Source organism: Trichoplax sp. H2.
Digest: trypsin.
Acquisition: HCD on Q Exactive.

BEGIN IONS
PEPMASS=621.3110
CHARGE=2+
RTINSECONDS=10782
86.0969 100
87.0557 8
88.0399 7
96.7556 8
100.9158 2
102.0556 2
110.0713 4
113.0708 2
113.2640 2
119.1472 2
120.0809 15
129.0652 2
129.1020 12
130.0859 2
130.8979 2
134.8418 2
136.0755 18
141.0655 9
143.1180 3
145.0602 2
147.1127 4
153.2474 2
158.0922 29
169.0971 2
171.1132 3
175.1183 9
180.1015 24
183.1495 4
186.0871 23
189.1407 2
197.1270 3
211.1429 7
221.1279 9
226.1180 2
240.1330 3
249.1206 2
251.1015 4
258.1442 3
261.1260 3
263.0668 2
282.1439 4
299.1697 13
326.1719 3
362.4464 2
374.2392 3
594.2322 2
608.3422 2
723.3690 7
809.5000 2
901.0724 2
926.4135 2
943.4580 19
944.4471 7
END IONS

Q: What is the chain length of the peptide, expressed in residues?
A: The peptide is 11 residues long.

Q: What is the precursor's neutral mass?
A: The calculation (m/z − 1.00728) × 2 returns 1240.607 Da.

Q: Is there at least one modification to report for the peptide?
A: No, there is none to report.

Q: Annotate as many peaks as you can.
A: {"imm. L/I": 86.10, "a1": 87.06, "imm. D": 88.04, "imm. F": 120.08, "y1-H2O": 129.10, "y1-NH3": 130.09, "imm. Y": 136.08, "int IG-CO": 143.12, "y1": 147.11, "a2": 158.09, "int IG": 171.11, "b2": 186.09, "b3-NH3": 282.14, "b3": 299.17, "y3": 374.24, "y5": 608.34, "y6": 723.37, "y8-NH3": 926.41, "y8": 943.46}

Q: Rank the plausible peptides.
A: NAIGYDSFNIK
Conf.: secure, 99%